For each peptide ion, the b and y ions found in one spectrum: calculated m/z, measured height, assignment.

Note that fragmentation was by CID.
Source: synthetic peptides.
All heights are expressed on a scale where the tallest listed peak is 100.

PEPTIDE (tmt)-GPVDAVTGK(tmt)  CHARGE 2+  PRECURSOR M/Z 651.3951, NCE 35
287.192[8] b1
376.276[4] y1
384.244[1] b2
433.297[13] y2
483.313[7] b3
534.345[26] y3
598.340[100] b4
633.413[11] y4
669.377[11] b5
704.450[84] y5
768.445[13] b6
819.477[11] y6
869.493[5] b7
918.546[1] y7
926.514[2] b8
1015.599[11] y8

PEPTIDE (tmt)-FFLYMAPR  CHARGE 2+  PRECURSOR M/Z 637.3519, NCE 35
272.172[10] y2
343.209[5] y3
377.239[48] b1
474.249[18] y4
524.307[65] b2
750.397[40] y6
800.454[70] b4
897.465[95] y7
931.495[70] b5
1002.532[100] b6
1099.585[5] b7

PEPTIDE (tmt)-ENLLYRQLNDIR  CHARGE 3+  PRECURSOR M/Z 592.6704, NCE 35
175.119[2] y1
288.203[87] y2
709.399[2] y11²⁺
744.904[100] b10²⁺
801.446[2] b11²⁺

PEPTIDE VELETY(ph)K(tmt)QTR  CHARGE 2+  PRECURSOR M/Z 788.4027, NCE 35
342.202[1] b3
404.225[2] y3
471.245[1] b4
502.760[23] y5²⁺
553.284[13] y6²⁺
572.293[2] b5
617.805[3] y7²⁺
650.823[1] b8²⁺
674.347[43] y8²⁺
701.347[4] b9²⁺
738.868[100] y9²⁺
761.483[10] y4
1004.513[2] y5
1105.560[4] y6
1172.580[2] b7
1234.603[1] y7
1300.639[3] b8
1401.686[4] b9

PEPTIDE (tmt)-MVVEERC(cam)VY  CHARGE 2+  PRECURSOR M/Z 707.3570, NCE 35
281.150[1] y2
361.211[18] b1
441.180[2] y3
460.279[22] b2
477.721[10] y7²⁺
487.271[31] b6²⁺
527.255[2] y8²⁺
559.348[35] b3
567.286[36] b7²⁺
597.281[24] y4
616.820[100] b8²⁺
688.390[77] b4
726.324[61] y5
817.433[21] b5
855.367[9] y6
954.435[22] y7
973.534[2] b6
1053.503[29] y8
1232.633[1] b8

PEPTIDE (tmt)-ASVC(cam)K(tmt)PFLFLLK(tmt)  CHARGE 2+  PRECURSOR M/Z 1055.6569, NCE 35
301.207[4] b1
376.276[26] y1
388.239[8] b2
487.308[10] b3
489.360[26] y2
602.444[19] y3
624.862[2] b7²⁺
647.338[10] b4
681.404[10] b8²⁺
732.491[7] y8²⁺
749.512[25] y4
754.939[38] b9²⁺
811.481[45] b10²⁺
812.507[18] y9²⁺
862.596[22] y5
868.023[18] b11²⁺
905.557[42] y11²⁺
1004.596[72] b5
1009.665[17] y6
1101.649[2] b6
1106.718[100] y7
1248.718[19] b7
1361.802[28] b8
1463.975[14] y8
1508.870[24] b9
1621.954[31] b10
1624.006[22] y9
1723.074[7] y10
1735.038[33] b11
1810.106[15] y11

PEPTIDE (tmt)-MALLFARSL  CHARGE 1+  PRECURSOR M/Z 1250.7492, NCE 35
361.211[9] b1
432.248[29] b2
446.272[3] y4
545.332[71] b3
593.341[6] y5
658.416[100] b4
706.425[6] y6
805.484[91] b5
819.509[8] y7
876.521[64] b6
890.546[8] y8
1032.623[78] b7
1119.655[68] b8

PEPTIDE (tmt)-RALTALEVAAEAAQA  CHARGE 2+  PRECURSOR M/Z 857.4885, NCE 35
360.188[1] y4
386.271[3] b1
457.308[2] b2
489.230[2] y5
492.806[7] b7²⁺
542.340[27] b8²⁺
560.267[2] y6
570.393[3] b3
577.858[24] b9²⁺
613.377[20] b10²⁺
631.305[2] y7
671.440[6] b4
677.898[92] b11²⁺
713.417[90] b12²⁺
730.373[2] y8
742.477[11] b5
748.935[45] b13²⁺
812.965[100] b14²⁺
984.604[17] b7
1043.537[1] y11
1083.672[16] b8
1154.709[16] b9
1225.747[11] b10
1354.789[10] b11
1425.826[9] b12
1496.863[13] b13

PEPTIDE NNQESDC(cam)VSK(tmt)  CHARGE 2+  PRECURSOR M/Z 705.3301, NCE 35
229.093[5] b2
357.152[10] b3
376.276[40] y1
419.221[1] y5²⁺
462.737[2] y6²⁺
463.308[100] y2
486.194[15] b4
562.376[21] y3
573.226[8] b5
591.287[20] y8²⁺
648.309[11] y9²⁺
688.253[47] b6
722.407[24] y4
837.434[24] y5
848.284[15] b7
924.466[34] y6
947.352[25] b8
1034.384[12] b9
1053.508[28] y7
1181.567[5] y8

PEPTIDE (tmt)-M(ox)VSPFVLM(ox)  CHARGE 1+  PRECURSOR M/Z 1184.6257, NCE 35
377.206[1] b1
476.274[6] b2
563.306[17] b3
622.327[8] y5
660.359[1] b4
709.359[6] y6
807.427[15] b5
808.427[3] y7
906.496[62] b6
1019.580[100] b7

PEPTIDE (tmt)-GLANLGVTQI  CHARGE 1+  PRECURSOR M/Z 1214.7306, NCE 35
400.276[7] b2
471.313[12] b3
585.356[41] b4
630.382[2] y6
698.440[48] b5
744.425[1] y7
755.461[68] b6
815.462[2] y8
854.530[100] b7
928.546[2] y9
955.577[56] b8
1083.636[72] b9

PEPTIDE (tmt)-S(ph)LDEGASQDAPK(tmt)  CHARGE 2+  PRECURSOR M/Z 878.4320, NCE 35
376.276[37] y1
397.169[3] b1
473.328[45] y2
510.253[2] b2
544.366[100] y3
625.280[21] b3
659.393[10] y4
754.322[14] b4
787.451[6] y5
811.344[11] b5
882.381[2] b6
945.520[4] y7
1002.542[21] y8
1097.471[4] b8
1131.584[35] y9
1212.498[59] b9
1246.611[10] y10
1283.535[19] b10
1359.695[6] y11
1380.588[1] b11